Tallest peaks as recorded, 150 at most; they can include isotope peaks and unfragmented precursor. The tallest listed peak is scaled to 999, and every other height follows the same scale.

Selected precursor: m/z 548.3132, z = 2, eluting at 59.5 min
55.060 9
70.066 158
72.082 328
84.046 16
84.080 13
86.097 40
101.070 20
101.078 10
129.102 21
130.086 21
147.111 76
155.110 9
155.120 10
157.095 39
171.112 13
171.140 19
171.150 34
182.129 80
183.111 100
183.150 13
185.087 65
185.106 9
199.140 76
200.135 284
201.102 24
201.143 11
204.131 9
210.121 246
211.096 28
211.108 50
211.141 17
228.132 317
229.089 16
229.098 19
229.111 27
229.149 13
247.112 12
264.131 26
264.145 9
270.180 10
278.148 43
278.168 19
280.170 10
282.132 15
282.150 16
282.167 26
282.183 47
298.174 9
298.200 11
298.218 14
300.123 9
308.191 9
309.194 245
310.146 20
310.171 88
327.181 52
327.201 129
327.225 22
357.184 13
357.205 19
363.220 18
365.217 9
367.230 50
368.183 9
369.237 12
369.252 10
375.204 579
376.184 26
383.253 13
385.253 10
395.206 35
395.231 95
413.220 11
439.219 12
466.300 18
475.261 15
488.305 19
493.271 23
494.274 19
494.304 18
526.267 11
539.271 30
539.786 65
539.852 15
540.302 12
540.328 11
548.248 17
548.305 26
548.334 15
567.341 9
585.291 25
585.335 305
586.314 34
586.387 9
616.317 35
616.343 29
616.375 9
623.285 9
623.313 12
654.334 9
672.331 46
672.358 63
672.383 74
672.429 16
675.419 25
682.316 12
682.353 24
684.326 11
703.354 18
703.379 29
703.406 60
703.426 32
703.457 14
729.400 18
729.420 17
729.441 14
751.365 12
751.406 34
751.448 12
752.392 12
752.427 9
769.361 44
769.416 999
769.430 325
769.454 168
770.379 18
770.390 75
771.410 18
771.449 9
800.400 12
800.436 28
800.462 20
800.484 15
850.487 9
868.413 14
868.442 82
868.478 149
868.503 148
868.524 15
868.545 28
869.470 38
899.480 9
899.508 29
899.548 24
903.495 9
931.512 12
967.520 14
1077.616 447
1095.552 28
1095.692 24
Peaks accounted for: 147.11 y(1), 278.15 y(2), 375.20 y(3), 488.31 y(4), 585.34 y(5), 672.38 y(6), 769.43 y(7), 868.50 y(8), 228.13 b(2), 327.20 b(3), 129.10 y(1)-18, 130.09 y(1)-17, 751.41 y(7)-18, 752.39 y(7)-17, 850.49 y(8)-18, 475.26 y(9)-18^2+, 210.12 b(2)-18, 211.11 b(2)-17, 309.19 b(3)-18, 310.17 b(3)-17, 493.27 b(5)-18, 703.41 b(7)-18, 800.46 b(8)-18, 931.51 b(9)-18, 101.07 a(1), 200.14 a(2), 539.79 parent-17^2+, 548.31 parent^2+, 171.15 internal VV-28, 183.15 internal PL-28, 199.14 internal VV, 201.10 internal PM-28, 211.14 internal PL, 229.10 internal PM, 298.17 internal SPL, 308.19 internal PLP, 395.23 internal PSPL, 623.31 internal PSPLPM, 70.07 P immonium, 72.08 V immonium, 84.05 Q-17 immonium, 84.08 K-17 immonium, 86.10 L/I immonium
Sequences that fit: {"QVVPSPLPMK": 0.99}
Mods: none | Calculated mass: 1094.6158 Da | Share of listed intensity explained: 51% | Cleavages seen: 8 of 9 | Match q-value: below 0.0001 | Protein match: Carbamate kinase (Lreu_0426, A5VIM1) | Taxon: Limosilactobacillus reuteri | Precursor neutral mass: 1094.612 Da

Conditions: The sample: organism: Lactobacillus reuteri; strain: ATCC 23272; material: cell pellet; time: 60 h growth; medium: MRS broth, anaerobic. Protein cleavage by trypsin. Mass spectrometer used: TripleTOF 5600.